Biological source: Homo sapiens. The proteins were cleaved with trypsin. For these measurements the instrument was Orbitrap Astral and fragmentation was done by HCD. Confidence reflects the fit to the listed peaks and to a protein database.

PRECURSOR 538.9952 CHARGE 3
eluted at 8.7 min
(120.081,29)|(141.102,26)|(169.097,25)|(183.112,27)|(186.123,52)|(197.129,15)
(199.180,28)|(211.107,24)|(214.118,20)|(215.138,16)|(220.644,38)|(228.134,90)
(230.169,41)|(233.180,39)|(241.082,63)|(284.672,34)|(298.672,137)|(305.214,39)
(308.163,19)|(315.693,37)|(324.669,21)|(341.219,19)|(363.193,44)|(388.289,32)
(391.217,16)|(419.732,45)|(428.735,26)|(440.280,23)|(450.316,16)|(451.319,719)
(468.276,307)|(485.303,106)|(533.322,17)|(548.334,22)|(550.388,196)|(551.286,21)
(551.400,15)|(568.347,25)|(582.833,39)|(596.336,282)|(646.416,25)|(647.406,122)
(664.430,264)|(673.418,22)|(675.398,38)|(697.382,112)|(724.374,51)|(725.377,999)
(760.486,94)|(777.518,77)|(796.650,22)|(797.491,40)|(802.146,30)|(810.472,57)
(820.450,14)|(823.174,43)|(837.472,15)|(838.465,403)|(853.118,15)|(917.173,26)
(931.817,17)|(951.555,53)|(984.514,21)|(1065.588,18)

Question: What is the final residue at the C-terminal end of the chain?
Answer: That is lysine (K).

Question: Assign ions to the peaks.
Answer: {"y1+": 451.319, "y2+": 550.388, "y3+": 664.430, "y4+": 777.518, "b5+": 838.465, "b6+": 951.555, "b7+": 1065.588, "y3-H2O+": 646.416, "y3-NH3+": 647.406, "y4-NH3+": 760.486, "b5-H2O+": 820.450, "a5+": 810.472, "parent-NH3+++": 533.322, "imm F": 120.081, "intact tag": 305.214}

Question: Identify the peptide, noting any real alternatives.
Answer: (tmtpro)-TLDFGLNVK(tmtpro)
Match confidence: 95%
Other candidates: none in contention

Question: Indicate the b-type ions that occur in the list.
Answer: b5, b6 and b7.